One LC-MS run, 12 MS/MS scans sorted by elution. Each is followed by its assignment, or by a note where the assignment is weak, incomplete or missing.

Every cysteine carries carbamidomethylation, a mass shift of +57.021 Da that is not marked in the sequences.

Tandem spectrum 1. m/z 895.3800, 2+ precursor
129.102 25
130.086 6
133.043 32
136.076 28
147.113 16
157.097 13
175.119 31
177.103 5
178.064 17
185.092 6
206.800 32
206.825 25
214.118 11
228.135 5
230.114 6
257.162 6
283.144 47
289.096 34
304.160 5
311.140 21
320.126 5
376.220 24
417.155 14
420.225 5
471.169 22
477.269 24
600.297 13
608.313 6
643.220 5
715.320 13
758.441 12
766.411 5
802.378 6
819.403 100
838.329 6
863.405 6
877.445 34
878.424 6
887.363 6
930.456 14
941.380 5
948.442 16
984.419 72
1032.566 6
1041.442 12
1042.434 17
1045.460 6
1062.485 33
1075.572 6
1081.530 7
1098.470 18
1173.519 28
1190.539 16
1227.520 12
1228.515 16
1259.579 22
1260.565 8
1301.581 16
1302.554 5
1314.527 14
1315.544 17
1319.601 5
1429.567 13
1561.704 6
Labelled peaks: 129.10 -> y_1-H2O, 130.09 -> y_1-NH3, 133.04 -> Imm-C(cam), 136.08 -> Imm-Y, 147.11 -> y_1, 257.16 -> y_2-H2O, 283.14 -> a_2, 311.14 -> b_2, 376.22 -> y_3, 471.17 -> b_3, 477.27 -> y_4, 608.31 -> y_5, 802.38 -> y_7-NH3, 819.40 -> y_7, 948.44 -> y_8, 1045.46 -> y_9-NH3, 1062.49 -> y_9, 1173.52 -> y_10-NH3, 1190.54 -> y_10, 1301.58 -> y_11-H2O, 1302.55 -> y_11-NH3, 1319.60 -> y_11
Best candidate: FYCQ[Deamidated]QNEPNMTTQK - 90%; or FYCQQNEPNMTTQK isolated at M+1 - 5%
Backbone bonds with an ion: 10 of 13
Source protein: Zinc finger MYM-type protein 2 (ZMYM2, Q9UBW7)
Stretches of unproven order: F1-Y2, P8-N9, T12-Q13

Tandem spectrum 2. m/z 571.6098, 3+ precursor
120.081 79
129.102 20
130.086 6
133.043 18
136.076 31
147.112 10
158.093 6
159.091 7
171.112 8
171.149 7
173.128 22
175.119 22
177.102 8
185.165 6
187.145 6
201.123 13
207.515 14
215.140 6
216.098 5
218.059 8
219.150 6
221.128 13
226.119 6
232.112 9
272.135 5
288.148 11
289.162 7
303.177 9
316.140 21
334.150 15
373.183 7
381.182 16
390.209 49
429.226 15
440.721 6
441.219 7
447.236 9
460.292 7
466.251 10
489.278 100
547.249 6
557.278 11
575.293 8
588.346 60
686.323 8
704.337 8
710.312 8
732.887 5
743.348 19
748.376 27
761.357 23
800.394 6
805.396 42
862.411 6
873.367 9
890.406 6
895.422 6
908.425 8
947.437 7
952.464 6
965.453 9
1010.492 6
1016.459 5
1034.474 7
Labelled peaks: 120.08 -> Imm-F, 133.04 -> Imm-C(cam), 158.09 -> y_1-NH3, 173.13 -> internal VT-CO, 175.12 -> y_1, 201.12 -> internal VT, 216.10 -> internal TN, 218.06 -> internal GC, 272.14 -> y_2-NH3, 288.15 -> b_5++, 289.16 -> y_2, 316.14 -> b_3-H2O, 334.15 -> b_3, 373.18 -> y_3-NH3, 381.18 -> b_7++, 390.21 -> y_3, 429.23 -> b_4-H2O, 447.24 -> b_4, 489.28 -> y_4, 557.28 -> b_5-H2O, 575.29 -> b_5, 588.35 -> y_5, 686.32 -> b_6-H2O, 704.34 -> b_6, 743.35 -> b_7-H2O, 748.38 -> y_6, 761.36 -> b_7, 805.40 -> y_7, 908.43 -> b_8, 947.44 -> b_9-H2O, 952.46 -> y_8, 965.45 -> b_9
Best candidate: [Acetyl]-PGHLQEGFGCVVTNR - 99%
Backbone bonds with an ion: 12 of 14
Source protein: SERPINE1 mRNA-binding protein 1 (SERBP1, Q8NC51)
Stretches of unproven order: P1-H3

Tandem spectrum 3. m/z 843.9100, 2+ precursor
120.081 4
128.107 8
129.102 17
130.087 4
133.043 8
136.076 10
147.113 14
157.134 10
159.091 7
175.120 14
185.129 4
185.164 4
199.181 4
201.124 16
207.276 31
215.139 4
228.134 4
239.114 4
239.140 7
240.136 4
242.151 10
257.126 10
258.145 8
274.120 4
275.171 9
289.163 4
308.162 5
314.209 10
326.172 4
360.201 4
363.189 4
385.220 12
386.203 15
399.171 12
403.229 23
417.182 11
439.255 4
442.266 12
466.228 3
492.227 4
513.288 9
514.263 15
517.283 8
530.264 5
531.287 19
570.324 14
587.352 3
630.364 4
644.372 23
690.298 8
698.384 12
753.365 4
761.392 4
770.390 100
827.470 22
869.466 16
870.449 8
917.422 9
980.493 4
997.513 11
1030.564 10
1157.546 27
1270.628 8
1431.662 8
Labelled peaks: 128.11 -> a_1, 133.04 -> Imm-C(cam), 175.12 -> y_1, 239.14 -> b_2-H2O, 257.13 -> internal NAA, 289.16 -> y_2, 360.20 -> y_3, 399.17 -> b_3-H2O, 417.18 -> b_3, 530.26 -> b_4, 690.30 -> b_5, 753.37 -> y_7-NH3, 770.39 -> y_7, 869.47 -> y_8, 917.42 -> b_7, 980.49 -> y_9-NH3, 997.51 -> y_9, 1157.55 -> y_10, 1270.63 -> y_11
Best candidate: [Acetyl]-ITCLCQVPQNAANR - 99%
Backbone bonds with an ion: 8 of 13
Source protein: Alanine--tRNA ligase, cytoplasmic (AARS1, P49588)
Stretches of unproven order: I1-C3, P8-A11

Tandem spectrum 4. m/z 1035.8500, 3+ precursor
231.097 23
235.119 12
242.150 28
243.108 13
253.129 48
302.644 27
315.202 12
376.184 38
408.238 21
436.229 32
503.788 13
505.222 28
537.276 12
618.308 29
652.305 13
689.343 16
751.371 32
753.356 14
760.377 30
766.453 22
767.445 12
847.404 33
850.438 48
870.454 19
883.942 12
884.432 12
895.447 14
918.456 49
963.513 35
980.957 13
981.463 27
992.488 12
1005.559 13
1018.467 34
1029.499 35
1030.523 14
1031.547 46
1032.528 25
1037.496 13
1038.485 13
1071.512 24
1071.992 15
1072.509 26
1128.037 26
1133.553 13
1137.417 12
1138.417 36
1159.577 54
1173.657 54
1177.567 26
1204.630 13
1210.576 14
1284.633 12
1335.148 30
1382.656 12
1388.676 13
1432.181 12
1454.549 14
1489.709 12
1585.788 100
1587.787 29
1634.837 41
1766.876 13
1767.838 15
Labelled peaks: 231.10 -> internal TE, 235.12 -> internal HP, 242.15 -> b_2, 376.18 -> y_3, 436.23 -> b_4, 505.22 -> y_4, 537.28 -> b_5, 618.31 -> y_5, 652.31 -> b_6, 689.34 -> y_6, 751.37 -> b_7, 760.38 -> y_7, 847.40 -> y_8, 850.44 -> b_8, 918.46 -> y_9, 963.51 -> b_9, 980.96 -> b_18++, 981.46 -> b_18++ iso1, 1029.50 -> precursor-H2O+++, 1031.55 -> y_10, 1032.53 -> b_10-H2O, 1037.50 -> b_19++, 1071.51 -> y_20++, 1128.04 -> y_21++, 1177.57 -> y_22++, 1204.63 -> b_12-H2O, 1284.63 -> y_24++, 1335.15 -> y_25++, 1382.66 -> b_13, 1432.18 -> y_27++, 1585.79 -> y_15
Best candidate: LQGHTDVVISTACHPTENIIASAALENDK isolated at M+1 - 90%
Backbone bonds with an ion: 18 of 28
Source protein: WD repeat-containing protein 5 (WDR5, P61964)
Stretches of unproven order: L1-Q2, G3-H4, S10-C13, P15-N18, N27-K29

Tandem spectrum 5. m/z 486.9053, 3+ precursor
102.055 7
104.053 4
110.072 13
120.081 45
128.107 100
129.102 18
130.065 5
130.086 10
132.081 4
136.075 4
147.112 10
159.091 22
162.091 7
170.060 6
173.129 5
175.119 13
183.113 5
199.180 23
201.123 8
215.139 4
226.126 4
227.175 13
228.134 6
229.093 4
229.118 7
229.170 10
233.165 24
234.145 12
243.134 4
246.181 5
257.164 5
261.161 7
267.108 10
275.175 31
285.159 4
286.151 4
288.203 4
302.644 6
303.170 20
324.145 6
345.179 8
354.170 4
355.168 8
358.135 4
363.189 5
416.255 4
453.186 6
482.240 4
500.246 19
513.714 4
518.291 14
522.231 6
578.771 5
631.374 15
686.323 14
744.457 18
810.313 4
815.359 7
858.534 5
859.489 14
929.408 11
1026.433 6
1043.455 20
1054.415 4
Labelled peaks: 102.06 -> Imm-E, 110.07 -> Imm-H, 120.08 -> Imm-F, 128.11 -> a_1, 129.10 -> y_1-H2O, 130.09 -> y_1-NH3, 147.11 -> y_1, 159.09 -> Imm-W, 228.13 -> internal IN, 229.09 -> internal NN, 233.17 -> internal FI-CO, 234.15 -> y_2, 261.16 -> internal FI, 267.11 -> internal HE, 275.18 -> a_2, 285.16 -> b_2-H2O, 303.17 -> b_2, 324.15 -> internal WH, 345.18 -> y_3-H2O, 358.14 -> internal NNE, 363.19 -> y_3, 416.26 -> b_3, 453.19 -> internal EWH, 482.24 -> y_4-H2O, 500.25 -> y_4, 513.71 -> y_8-NH3++, 522.23 -> y_8++, 578.77 -> y_9++, 686.32 -> y_5, 815.36 -> y_6, 929.41 -> y_7, 1026.43 -> y_8-NH3, 1043.46 -> y_8
Best candidate: [Acetyl]-IFINNEWHESK - 99%
Backbone bonds with an ion: 9 of 10
Source protein: Retinaldehyde dehydrogenase 3 (ALDH1A3, P47895)
Stretches of unproven order: I1-F2

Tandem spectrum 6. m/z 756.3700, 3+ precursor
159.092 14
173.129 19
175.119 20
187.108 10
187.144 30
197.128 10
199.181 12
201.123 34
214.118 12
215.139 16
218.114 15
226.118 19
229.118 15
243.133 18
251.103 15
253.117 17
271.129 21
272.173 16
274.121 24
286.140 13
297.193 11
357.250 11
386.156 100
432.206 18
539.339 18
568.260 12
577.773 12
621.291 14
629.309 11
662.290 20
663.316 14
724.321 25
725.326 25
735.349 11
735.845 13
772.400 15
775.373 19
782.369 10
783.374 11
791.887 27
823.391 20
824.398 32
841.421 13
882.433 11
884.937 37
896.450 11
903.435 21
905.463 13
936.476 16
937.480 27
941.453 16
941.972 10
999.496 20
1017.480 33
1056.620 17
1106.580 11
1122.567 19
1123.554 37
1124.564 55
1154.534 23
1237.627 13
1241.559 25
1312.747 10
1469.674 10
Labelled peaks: 175.12 -> y_1, 243.13 -> a_2, 253.12 -> b_2-H2O, 271.13 -> b_2, 272.17 -> y_2, 386.16 -> b_3, 432.21 -> y_3, 568.26 -> b_5-H2O, 577.77 -> y_9++, 621.29 -> y_10++, 662.29 -> y_5, 735.35 -> y_12++, 735.85 -> y_12++ iso1, 775.37 -> y_6, 783.37 -> y_13-NH3++, 791.89 -> y_13++, 841.42 -> y_14++, 884.94 -> y_15++, 903.44 -> y_7, 1017.48 -> y_8, 1154.53 -> y_9, 1241.56 -> y_10, 1469.67 -> y_12
Best candidate: [Acetyl]-LDDLSVLDLSHNQLTECPR - 99%
Backbone bonds with an ion: 15 of 18
Source protein: Protein flightless-1 homolog (FLII, Q13045)
Stretches of unproven order: L1-D2, D8-L9, T15-E16

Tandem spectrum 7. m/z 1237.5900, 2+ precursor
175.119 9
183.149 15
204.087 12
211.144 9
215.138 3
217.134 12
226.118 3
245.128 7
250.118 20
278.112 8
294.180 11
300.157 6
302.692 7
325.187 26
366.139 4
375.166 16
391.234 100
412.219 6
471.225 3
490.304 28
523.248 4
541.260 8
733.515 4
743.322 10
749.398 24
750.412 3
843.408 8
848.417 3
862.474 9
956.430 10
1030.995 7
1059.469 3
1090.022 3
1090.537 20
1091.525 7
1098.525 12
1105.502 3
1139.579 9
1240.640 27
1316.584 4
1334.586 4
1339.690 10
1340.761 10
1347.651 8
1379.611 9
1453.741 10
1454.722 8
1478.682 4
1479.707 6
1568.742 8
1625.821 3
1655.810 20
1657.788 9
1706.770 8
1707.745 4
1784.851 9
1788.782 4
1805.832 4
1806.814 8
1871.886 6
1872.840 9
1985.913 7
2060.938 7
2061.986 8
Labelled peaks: 183.15 -> internal PL-CO, 211.14 -> internal PL, 217.13 -> internal PF-CO, 245.13 -> internal PF, 250.12 -> a_2, 278.11 -> b_2, 294.18 -> y_2, 325.19 -> internal PLN, 375.17 -> b_3, 391.23 -> y_3, 412.22 -> internal PLNS, 471.23 -> b_4-NH3, 490.30 -> y_4, 541.26 -> internal PLNSE, 749.40 -> y_6, 862.47 -> y_7, 1090.02 -> y_19-NH3++, 1098.53 -> y_19++, 1139.58 -> y_9, 1240.64 -> y_10, 1316.58 -> b_12-H2O, 1334.59 -> b_12, 1339.69 -> y_11, 1453.74 -> y_12, 1655.81 -> y_14, 1706.77 -> b_15-H2O, 1707.75 -> b_15-NH3, 1784.85 -> y_15, 1871.89 -> y_16, 1985.91 -> y_17
Best candidate: NYPLNSESDNVTNYICVVPFK isolated at M+1 - 90%
Backbone bonds with an ion: 15 of 20
Source protein: Vezatin (VEZT, Q9HBM0)
Stretches of unproven order: N1-Y2, S8-D9, N13-Y14, C16-V17, F20-K21

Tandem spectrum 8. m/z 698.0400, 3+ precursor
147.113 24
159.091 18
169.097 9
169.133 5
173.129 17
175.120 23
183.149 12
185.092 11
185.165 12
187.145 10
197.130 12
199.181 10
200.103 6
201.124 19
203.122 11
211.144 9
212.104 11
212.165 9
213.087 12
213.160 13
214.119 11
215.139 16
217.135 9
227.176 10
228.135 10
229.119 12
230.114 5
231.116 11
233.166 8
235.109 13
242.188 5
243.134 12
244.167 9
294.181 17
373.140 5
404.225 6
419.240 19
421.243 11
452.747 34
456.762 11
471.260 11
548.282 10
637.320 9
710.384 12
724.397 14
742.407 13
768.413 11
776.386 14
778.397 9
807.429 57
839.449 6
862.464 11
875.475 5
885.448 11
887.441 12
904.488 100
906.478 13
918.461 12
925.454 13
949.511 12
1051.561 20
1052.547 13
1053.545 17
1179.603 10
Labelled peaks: 175.12 -> y_1, 200.10 -> internal AGA, 212.10 -> b_2-H2O, 213.09 -> b_2-NH3, 228.14 -> internal VAG, 230.11 -> b_2, 404.23 -> y_7++, 452.75 -> y_8++, 471.26 -> b_4, 710.38 -> y_6, 724.40 -> b_7-H2O, 742.41 -> b_7, 807.43 -> y_7, 904.49 -> y_8, 1051.56 -> y_9, 1179.60 -> y_11
Best candidate: TQQLASIVAGAFPPSAIYTR isolated at M+1 - 90%
Backbone bonds with an ion: 9 of 19
Source protein: 12S rRNA N(4)-cytidine methyltransferase METTL15 (METTL15, A6NJ78)
Stretches of unproven order: T1-Q2, Q3-L4, A5-I7, V8-A9, G10-A11, S15-T19

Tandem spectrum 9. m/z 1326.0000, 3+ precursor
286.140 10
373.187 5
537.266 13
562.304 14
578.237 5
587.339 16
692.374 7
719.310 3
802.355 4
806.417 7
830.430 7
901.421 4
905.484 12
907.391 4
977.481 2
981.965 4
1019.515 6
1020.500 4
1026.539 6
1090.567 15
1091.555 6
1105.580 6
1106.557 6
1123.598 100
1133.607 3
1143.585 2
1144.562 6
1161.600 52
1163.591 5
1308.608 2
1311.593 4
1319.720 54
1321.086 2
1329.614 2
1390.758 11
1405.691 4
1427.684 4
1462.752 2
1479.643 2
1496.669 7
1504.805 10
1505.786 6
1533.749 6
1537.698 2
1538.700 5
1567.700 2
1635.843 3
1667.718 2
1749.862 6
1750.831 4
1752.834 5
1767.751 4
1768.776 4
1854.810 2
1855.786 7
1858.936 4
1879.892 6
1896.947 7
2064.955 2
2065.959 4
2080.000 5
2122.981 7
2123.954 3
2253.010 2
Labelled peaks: 373.19 -> internal PFQ, 537.27 -> b_11-NH3++, 562.30 -> y_10++, 587.34 -> y_5, 692.37 -> b_7, 806.42 -> b_8, 830.43 -> y_7, 905.48 -> b_9, 981.97 -> b_19-H2O++, 1019.52 -> b_10, 1026.54 -> y_9, 1090.57 -> b_11, 1105.58 -> y_10-H2O, 1106.56 -> y_10-NH3, 1123.60 -> y_10, 1133.61 -> a_12, 1143.59 -> b_12-H2O, 1144.56 -> b_12-NH3, 1161.60 -> b_12, 1319.72 -> y_12, 1390.76 -> y_13, 1504.81 -> y_14, 1635.84 -> y_15, 1749.86 -> y_16, 1879.89 -> b_18, 1896.95 -> y_17, 2080.00 -> b_20
Best candidate: PLHSSGINVNAAPFQSMQTVFNMNAPVPPVNEPETLK - 90%
Backbone bonds with an ion: 17 of 36
Source protein: Caprin-1 (CAPRIN1, Q14444)
Stretches of unproven order: P1-I7, P13-Q18, T19-V20, P26-V27, P29-V30, N31-E32, P33-K37

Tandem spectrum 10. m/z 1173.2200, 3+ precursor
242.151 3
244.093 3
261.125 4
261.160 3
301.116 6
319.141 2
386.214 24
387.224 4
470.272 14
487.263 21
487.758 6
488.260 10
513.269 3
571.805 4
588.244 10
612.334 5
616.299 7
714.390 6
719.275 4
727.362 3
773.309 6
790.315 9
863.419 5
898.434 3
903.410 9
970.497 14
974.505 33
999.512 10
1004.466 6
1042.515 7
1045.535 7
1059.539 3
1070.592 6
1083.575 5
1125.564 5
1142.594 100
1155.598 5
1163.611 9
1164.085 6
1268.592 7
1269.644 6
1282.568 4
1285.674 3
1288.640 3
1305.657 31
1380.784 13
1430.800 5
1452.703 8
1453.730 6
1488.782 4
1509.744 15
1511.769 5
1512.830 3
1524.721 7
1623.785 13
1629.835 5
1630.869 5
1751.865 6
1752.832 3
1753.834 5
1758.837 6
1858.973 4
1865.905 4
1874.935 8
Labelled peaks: 244.09 -> internal Q[Deamidated]N, 261.13 -> internal YP, 301.12 -> b_3, 319.14 -> internal NGF, 386.21 -> y_3, 387.22 -> internal TTAL, 487.26 -> y_4, 487.76 -> y_8++, 571.81 -> y_10++, 588.24 -> b_6, 714.39 -> y_6, 719.28 -> b_7, 773.31 -> b_8-NH3, 790.32 -> b_8, 903.41 -> b_9, 974.51 -> y_8, 1004.47 -> b_10, 1045.54 -> y_9, 1125.56 -> y_10-NH3, 1142.59 -> y_10, 1282.57 -> b_12, 1288.64 -> y_11-NH3, 1305.66 -> y_11, 1452.70 -> y_12, 1509.74 -> y_13, 1623.79 -> y_14, 1752.83 -> y_15, 1753.83 -> y_15 iso1, 1865.91 -> y_16
Best candidate: NADMGVMALTYDPTTALQ[Deamidated]NGFYPAPYNITPNR - 50%; or NADMGVMALTYDPTTALQNGFYPAPYNITPNR isolated at M+1 - 35%; or NADMGVMALTYDPTTALQN[Deamidated]GFYPAPYNITPNR - 10%
Source protein: RNA-binding motif, single-stranded-interacting protein 2 (RBMS2, Q15434)

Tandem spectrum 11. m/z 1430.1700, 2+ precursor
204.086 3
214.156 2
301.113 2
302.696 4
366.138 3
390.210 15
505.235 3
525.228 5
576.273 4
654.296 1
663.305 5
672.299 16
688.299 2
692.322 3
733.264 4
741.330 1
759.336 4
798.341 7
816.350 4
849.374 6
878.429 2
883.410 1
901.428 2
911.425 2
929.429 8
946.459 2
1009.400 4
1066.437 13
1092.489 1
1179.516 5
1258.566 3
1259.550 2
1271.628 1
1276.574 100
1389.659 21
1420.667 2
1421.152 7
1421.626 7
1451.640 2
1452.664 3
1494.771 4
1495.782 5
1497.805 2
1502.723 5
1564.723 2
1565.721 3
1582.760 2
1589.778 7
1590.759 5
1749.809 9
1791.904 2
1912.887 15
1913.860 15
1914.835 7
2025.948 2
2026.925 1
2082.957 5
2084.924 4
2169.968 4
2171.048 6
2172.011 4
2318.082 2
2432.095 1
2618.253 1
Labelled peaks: 214.16 -> a_2, 301.11 -> internal GEN, 390.21 -> y_3, 505.24 -> y_4, 525.23 -> b_5-NH3, 576.27 -> y_5, 663.31 -> y_6, 672.30 -> b_6-NH3, 759.34 -> b_7-NH3, 816.35 -> b_8-NH3, 849.37 -> y_7, 929.43 -> b_9-NH3, 946.46 -> b_9, 1009.40 -> y_8, 1066.44 -> y_9, 1092.49 -> b_10-NH3, 1179.52 -> y_10, 1258.57 -> y_11-H2O, 1259.55 -> y_11-NH3, 1276.57 -> y_11, 1389.66 -> y_12, 1420.67 -> precursor-H2O++, 1421.15 -> precursor-NH3++, 1451.64 -> b_13-H2O, 1452.66 -> b_13-NH3, 1502.72 -> y_13, 1564.72 -> b_14-H2O, 1565.72 -> b_14-NH3, 1582.76 -> b_14, 1589.78 -> y_14, 1749.81 -> y_15, 1912.89 -> y_16, 2025.95 -> y_17, 2082.96 -> y_18, 2169.97 -> y_19
Best candidate: QLGENFSGIYCSLLPLGCWSADSQR isolated at M+1 - 90%
Backbone bonds with an ion: 17 of 24
Source protein: Acylamino-acid-releasing enzyme (APEH, P13798)
Stretches of unproven order: Q1-F6, S23-R25

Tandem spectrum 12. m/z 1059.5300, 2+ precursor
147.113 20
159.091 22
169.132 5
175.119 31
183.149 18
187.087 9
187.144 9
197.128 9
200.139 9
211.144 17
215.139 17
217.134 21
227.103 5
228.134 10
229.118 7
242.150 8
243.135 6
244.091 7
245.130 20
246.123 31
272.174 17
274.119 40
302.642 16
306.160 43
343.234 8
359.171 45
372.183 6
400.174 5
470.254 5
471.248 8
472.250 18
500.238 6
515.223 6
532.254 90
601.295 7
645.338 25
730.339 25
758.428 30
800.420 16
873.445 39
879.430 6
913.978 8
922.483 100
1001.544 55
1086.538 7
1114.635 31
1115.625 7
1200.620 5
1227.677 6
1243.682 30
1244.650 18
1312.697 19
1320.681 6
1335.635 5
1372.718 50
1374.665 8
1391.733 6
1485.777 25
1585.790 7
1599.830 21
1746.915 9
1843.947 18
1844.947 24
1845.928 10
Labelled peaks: 159.09 -> Imm-W, 175.12 -> y_1, 183.15 -> internal LP-CO, 200.14 -> internal NL-CO, 211.14 -> internal LP, 215.14 -> internal LE-CO, 217.13 -> internal PF-CO, 227.10 -> internal PE, 228.13 -> internal NL, 229.12 -> internal DL, 243.14 -> internal LE, 245.13 -> internal PF, 246.12 -> a_2, 274.12 -> b_2, 306.16 -> y_2, 359.17 -> internal PFN, 500.24 -> b_4-H2O, 515.22 -> y_4-NH3, 532.25 -> y_4, 601.30 -> internal PFNLE, 645.34 -> y_5, 730.34 -> internal PFNLEE, 758.43 -> y_6, 800.42 -> y_13++, 873.45 -> y_7, 913.98 -> y_15-NH3++, 922.48 -> y_15++, 1001.54 -> y_8, 1114.64 -> y_9, 1243.68 -> y_10, 1244.65 -> b_10, 1372.72 -> y_11, 1485.78 -> y_12, 1599.83 -> y_13, 1746.92 -> y_14, 1843.95 -> y_15, 1844.95 -> y_15 iso1
Best candidate: SWPFNLEEIKDLLPEMR isolated at M+1 - 90%
Backbone bonds with an ion: 14 of 16
Source protein: Ribonuclease T2 (RNASET2, O00584)
Stretches of unproven order: S1-W2, P14-E15

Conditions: Species of origin: Homo sapiens. The study asks which proteins and pathways depend on ARID1A status in ovarian clear cell carcinoma cell lines. ARID1A wild-type OVCA429 cells with or without CRISPR knockout of ARID1A, and ARID1A-mutant OVISE cells with or without doxycycline-induced wild-type ARID1A expression, were compared by label-free proteomics in biological triplicates. The proteins underwent trypsin digestion. The fragments were produced by HCD.